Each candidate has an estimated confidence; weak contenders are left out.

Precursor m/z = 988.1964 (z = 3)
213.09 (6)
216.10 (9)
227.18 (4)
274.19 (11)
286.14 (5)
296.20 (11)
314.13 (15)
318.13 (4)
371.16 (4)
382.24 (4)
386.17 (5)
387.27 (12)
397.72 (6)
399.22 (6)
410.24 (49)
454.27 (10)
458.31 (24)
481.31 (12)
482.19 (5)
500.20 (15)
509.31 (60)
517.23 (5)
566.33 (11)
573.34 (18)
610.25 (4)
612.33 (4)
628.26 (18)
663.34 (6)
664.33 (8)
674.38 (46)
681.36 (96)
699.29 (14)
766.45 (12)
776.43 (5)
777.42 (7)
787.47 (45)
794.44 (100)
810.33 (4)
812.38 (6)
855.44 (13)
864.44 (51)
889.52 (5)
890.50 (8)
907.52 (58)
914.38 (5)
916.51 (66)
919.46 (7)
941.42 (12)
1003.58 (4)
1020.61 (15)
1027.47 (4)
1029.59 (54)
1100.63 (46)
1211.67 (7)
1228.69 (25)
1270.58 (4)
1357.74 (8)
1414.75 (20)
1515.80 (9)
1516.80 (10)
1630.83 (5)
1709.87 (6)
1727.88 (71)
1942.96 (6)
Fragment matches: 274.19 y2 +VR, 387.27 y3 +L, 458.31 y4 +A, 573.34 y5 +D, 674.38 y6 +T, 787.47 y7 +I, 916.51 y8 +E, 1029.59 y9 +L, 1100.63 y10 +A, 1228.69 y11 +Q, 1357.74 y12 +E, 1414.75 y13 +G, 1515.80 y14 +T, 1630.83 y15 +D, 1727.88 y16 +P, 864.44 y16^2+, 1942.96 y18 +SQ, 296.20 b3 +(+26)-LGV, 410.24 b4 +N, 509.31 b5 +V, 566.33 b6 +G, 681.36 b7 +D, 794.44 b8 +L, 907.52 b9 +L, 1020.61 b10 +I, 1211.67 y11-17, 1709.87 y16-18, 855.44 y16-18^2+, 919.46 y17-18^2+, 663.34 b7-18, 664.33 b7-17, 776.43 b8-18, 777.42 b8-17, 889.52 b9-18, 890.50 b9-17, 1003.58 b10-17, 382.24 a4, 481.31 a5, 766.45 a8, 213.09 PD internal, 216.10 SQ internal, 227.18 LL internal, 286.14 GDL internal, 314.13 PDT internal, 371.16 PDTG internal, 386.17 NVGD internal, 399.22 GDLL internal, 500.20 PDTGE internal, 628.26 PDTGEQ internal, 1516.80 y14 13C
Assignment: (+26)-LGVNVGDLLISQPDTGEQALEITDALVR (confidence 0.75)

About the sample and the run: Sampled organism(s): Cupriavidus necator H16. The sample: strain: H16 (DSM 428); genome: GCA_000009285.2; material: whole cells; setting: chemostat steady state; medium: minimal medium, ammonium limitation (fructose carbon source); dilution rate: 0.20 per hour. The protease used was trypsin. The measurements used Q Exactive HF as the mass spectrometer and HCD for fragmentation.